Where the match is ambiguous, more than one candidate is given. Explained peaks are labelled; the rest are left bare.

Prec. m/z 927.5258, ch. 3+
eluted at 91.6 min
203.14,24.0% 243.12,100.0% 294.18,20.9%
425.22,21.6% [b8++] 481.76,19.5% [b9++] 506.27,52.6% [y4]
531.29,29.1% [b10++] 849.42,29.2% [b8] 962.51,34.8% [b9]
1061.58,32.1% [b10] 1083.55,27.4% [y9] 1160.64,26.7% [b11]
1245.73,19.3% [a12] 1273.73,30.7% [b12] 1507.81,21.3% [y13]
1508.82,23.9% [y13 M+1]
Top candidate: [Gln->pyro-Glu]-QVREPGQALVVLPLTITTDFIPSFR, probability 0.90
Formula: C129H206N32O36; Theoretical neutral mass: 2779.5273 Da; Protein: Complement C3 (C3, A0A9L0RG95); Location: 578-602; Species: Equus caballus; Neutral mass: 2779.556 Da

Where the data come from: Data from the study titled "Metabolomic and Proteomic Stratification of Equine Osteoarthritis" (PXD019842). The specimen is from Equus caballus. Recorded for this sample: material: synovial fluid; extract: ProteoMiner depleted. For digestion, trypsin was used. Spectra were acquired on Q Exactive.